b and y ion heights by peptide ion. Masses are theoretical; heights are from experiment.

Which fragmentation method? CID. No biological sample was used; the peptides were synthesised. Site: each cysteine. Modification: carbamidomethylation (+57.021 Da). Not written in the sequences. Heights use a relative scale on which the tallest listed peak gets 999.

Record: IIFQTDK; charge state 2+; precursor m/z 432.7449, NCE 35
[147.11,3] [y1] [227.18,228] [b2] [246.13,1] [y4²⁺] [262.14,6] [y2] [319.66,11] [y5²⁺] [363.19,14] [y3] [374.24,11] [b3] [376.20,6] [y6²⁺]
[491.25,30] [y4] [502.30,5] [b4] [603.35,6] [b5] [638.31,999] [y5] [718.38,9] [b6] [751.40,52] [y6]

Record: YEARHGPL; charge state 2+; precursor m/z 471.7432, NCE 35
[212.12,2] [y4²⁺] [229.15,300] [y2] [286.18,183] [y3] [290.17,5] [y5²⁺] [293.11,257] [b2] [325.69,457] [y6²⁺] [329.16,8] [b5²⁺] [357.67,104] [b6²⁺]
[364.15,31] [b3] [390.21,180] [y7²⁺] [406.20,222] [b7²⁺] [423.24,170] [y4] [520.25,193] [b4] [579.34,139] [y5] [650.37,999] [y6] [657.31,453] [b5]
[714.33,434] [b6] [779.42,113] [y7] [811.38,1] [b7]

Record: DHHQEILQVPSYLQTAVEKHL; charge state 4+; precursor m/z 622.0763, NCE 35
[176.10,1] [y4³⁺] [199.13,6] [y3²⁺] [209.13,2] [y5³⁺] [216.42,3] [b5³⁺] [253.09,11] [b2] [254.12,4] [b6³⁺] [266.49,5] [y7³⁺] [269.16,22] [y2]
[309.17,2] [y8³⁺] [313.19,6] [y5²⁺] [324.13,45] [b5²⁺] [334.50,4] [b8³⁺] [367.52,24] [b9³⁺] [390.15,13] [b3] [397.26,19] [y3] [399.23,7] [y7²⁺]
[401.22,7] [y10³⁺] [430.23,9] [y11³⁺] [437.21,185] [b7²⁺] [463.26,404] [y8²⁺] [483.24,13] [b12³⁺] [495.61,47] [y13³⁺] [518.21,18] [b4] [519.80,18] [y9²⁺]
[526.30,21] [y4] [538.29,44] [y14³⁺] [550.78,585] [b9²⁺] [563.62,20] [b14³⁺] [597.30,24] [b15³⁺] [599.30,31] [b10²⁺] [613.68,59] [y16³⁺] [620.98,1] [b16³⁺]
[625.37,10] [y5] [642.82,4] [b11²⁺] [644.85,39] [y11²⁺] [647.25,72] [b5] [656.70,10] [y17³⁺] [693.37,999] [y12²⁺] [696.40,24] [y6] [699.38,27] [y18³⁺]
[724.35,25] [b12²⁺] [739.71,16] [b19³⁺] [742.91,484] [y13²⁺] [745.07,35] [y19³⁺] [760.34,135] [b6] [785.40,128] [b20³⁺] [790.76,14] [y20³⁺] [797.45,48] [y7]
[806.94,486] [y14²⁺] [844.92,13] [b14²⁺] [863.48,237] [y15²⁺] [873.42,66] [b7] [895.45,4] [b15²⁺] [920.02,13] [y16²⁺] [925.51,8] [y8] [980.50,3] [b17²⁺]
[984.54,10] [y17²⁺] [1001.48,44] [b8] [1038.59,5] [y9] [1045.02,3] [b18²⁺] [1048.57,2] [y18²⁺] [1100.55,53] [b9] [1177.60,1] [b20²⁺] [1185.63,1] [y20²⁺]
[1197.60,1] [b10] [1201.66,2] [y10] [1288.69,1] [y11] [1385.74,4] [y12] [1484.81,1] [y13]

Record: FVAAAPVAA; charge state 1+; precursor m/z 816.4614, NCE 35
[247.14,4] [b2] [260.16,3] [y3] [318.18,17] [b3] [357.21,919] [y4] [389.22,66] [b4] [428.25,117] [y5] [460.26,349] [b5] [499.29,65] [y6]
[557.31,80] [b6] [570.32,76] [y7] [656.38,571] [b7] [669.39,2] [y8] [727.41,999] [b8]

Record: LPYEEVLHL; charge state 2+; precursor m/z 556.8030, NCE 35
[211.14,48] [b2] [241.16,2] [y4²⁺] [269.16,48] [y2] [305.68,1] [y5²⁺] [370.20,1] [y6²⁺] [374.21,31] [b3] [382.24,25] [y3] [451.73,81] [y7²⁺]
[481.31,38] [y4] [491.26,465] [b8²⁺] [500.26,999] [y8²⁺] [503.25,23] [b4] [610.36,87] [y5] [632.29,18] [b5] [731.36,39] [b6] [739.40,101] [y6]
[844.45,73] [b7] [902.46,209] [y7] [981.50,25] [b8] [999.51,58] [y8]

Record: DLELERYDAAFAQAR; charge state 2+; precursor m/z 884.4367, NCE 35
[358.16,14] [b3] [374.21,8] [y3] [425.21,2] [y8²⁺] [445.25,28] [y4] [460.23,1] [b7²⁺] [471.24,9] [b4] [506.75,1] [y9²⁺] [517.74,7] [b8²⁺]
[584.80,159] [y10²⁺] [588.78,2] [b10²⁺] [592.32,36] [y5] [600.29,11] [b5] [649.32,19] [y11²⁺] [662.31,10] [b11²⁺] [663.36,43] [y6] [697.83,3] [b12²⁺]
[705.86,227] [y12²⁺] [734.39,564] [y7] [756.39,36] [b6] [761.86,5] [b13²⁺] [770.38,22] [y13²⁺] [826.92,999] [y14²⁺] [849.42,85] [y8] [919.45,80] [b7]
[1012.48,110] [y9] [1034.48,449] [b8] [1105.52,19] [b9] [1168.59,1] [y10] [1176.55,62] [b10] [1297.63,1] [y11] [1323.62,44] [b11] [1394.66,50] [b12]
[1410.71,1] [y12] [1522.72,39] [b13] [1593.75,39] [b14]

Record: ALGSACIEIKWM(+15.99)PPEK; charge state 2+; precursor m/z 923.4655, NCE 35
[276.16,2] [y2] [373.21,70] [y3] [400.22,39] [b5] [470.26,875] [y4] [522.28,19] [b10²⁺] [560.25,40] [b6] [587.30,73] [y9²⁺] [615.32,23] [b11²⁺]
[617.30,279] [y5] [673.33,98] [b7] [688.84,102] [b12²⁺] [723.86,184] [y11²⁺] [737.37,78] [b13²⁺] [759.38,180] [y12²⁺] [802.38,335] [b8] [802.89,335] [y13²⁺]
[803.38,801] [y6] [831.40,436] [y14²⁺] [850.41,92] [b15²⁺] [915.46,538] [b9] [931.47,251] [y7] [1043.56,140] [b10] [1044.55,422] [y8] [1173.60,525] [y9]
[1229.63,326] [b11] [1286.68,233] [y10] [1376.67,999] [b12] [1446.71,124] [y11] [1473.72,25] [b13] [1517.75,55] [y12] [1570.78,25] [b14] [1604.78,14] [y13]
[1661.80,21] [y14] [1699.82,95] [b15]

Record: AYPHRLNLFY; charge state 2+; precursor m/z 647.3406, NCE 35
[182.08,5] [y1] [235.11,20] [b2] [313.16,6] [b5²⁺] [329.15,61] [y2] [332.16,2] [b3] [369.71,2] [b6²⁺] [413.23,5] [y6²⁺] [426.73,15] [b7²⁺]
[442.23,11] [y3] [469.22,35] [b4] [481.76,14] [y7²⁺] [483.27,132] [b8²⁺] [530.29,999] [y8²⁺] [556.80,597] [b9²⁺] [611.82,39] [y9²⁺] [625.32,73] [b5]
[669.36,6] [y5] [738.40,20] [b6] [825.46,30] [y6] [852.45,26] [b7] [962.52,12] [y7] [965.53,54] [b8] [1059.57,82] [y8] [1112.60,52] [b9]

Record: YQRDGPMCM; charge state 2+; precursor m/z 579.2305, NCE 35
[282.13,4] [b4²⁺] [292.13,380] [b2] [310.09,430] [y2] [359.17,21] [b6²⁺] [433.67,79] [y7²⁺] [441.13,118] [y3] [448.23,263] [b3] [497.70,38] [y8²⁺]
[504.70,999] [b8²⁺] [538.18,319] [y4] [563.26,193] [b4] [595.20,132] [y5] [620.28,176] [b5] [710.23,150] [y6] [717.33,68] [b6] [848.37,802] [b7]
[866.33,586] [y7] [994.39,25] [y8] [1008.40,108] [b8]

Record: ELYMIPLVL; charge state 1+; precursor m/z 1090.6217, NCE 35
[344.25,2] [y3] [406.20,20] [b3] [441.31,281] [y4] [537.24,56] [b4] [554.39,45] [y5] [650.32,218] [b5] [685.43,13] [y6] [747.37,62] [b6]
[848.49,16] [y7] [860.46,80] [b7] [959.53,999] [b8] [961.58,5] [y8]